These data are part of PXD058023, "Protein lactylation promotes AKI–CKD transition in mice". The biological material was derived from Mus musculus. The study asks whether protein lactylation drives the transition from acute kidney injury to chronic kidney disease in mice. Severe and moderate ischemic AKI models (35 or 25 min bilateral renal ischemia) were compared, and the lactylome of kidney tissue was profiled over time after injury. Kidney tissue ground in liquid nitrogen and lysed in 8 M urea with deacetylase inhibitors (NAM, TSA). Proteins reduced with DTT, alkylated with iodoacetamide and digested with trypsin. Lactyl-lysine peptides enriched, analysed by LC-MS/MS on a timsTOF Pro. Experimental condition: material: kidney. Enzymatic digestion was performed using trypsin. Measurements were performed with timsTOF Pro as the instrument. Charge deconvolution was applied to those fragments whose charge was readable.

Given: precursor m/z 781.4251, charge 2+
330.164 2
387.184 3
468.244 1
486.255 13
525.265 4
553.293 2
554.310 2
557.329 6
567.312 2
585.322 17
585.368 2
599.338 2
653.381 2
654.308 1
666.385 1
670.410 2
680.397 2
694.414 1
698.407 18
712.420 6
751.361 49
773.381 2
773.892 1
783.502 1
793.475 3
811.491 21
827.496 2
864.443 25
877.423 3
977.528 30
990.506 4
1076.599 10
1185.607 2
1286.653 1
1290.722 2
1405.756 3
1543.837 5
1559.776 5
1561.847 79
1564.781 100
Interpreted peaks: y5 at 525.265; y6 at 654.308; y7 at 751.361; y8 at 864.443; y9 at 977.528; y10 at 1076.599; y11 at 1290.722; y12 at 1405.756; b4 at 486.255; b5 at 585.322; b6 at 698.407; b7 at 811.491; b4-H2O at 468.244; b5-H2O at 567.312; b6-H2O at 680.397; b7-H2O at 793.475; a5 at 557.329; a6 at 670.410; p at 1561.847; internal-DK(hib) at 330.164; internal-GDK(hib) at 387.184
Possible identities:
- VGDK(hib)VLLPEYGGTK | high, 90%
Modifications: hydroxyisobutyrylation on K4
Elemental formula: C71H116N16O23
Calculated mass: 1560.8399 Da
Precursor error: -2.7 ppm
Bonds covered: 8 of 13
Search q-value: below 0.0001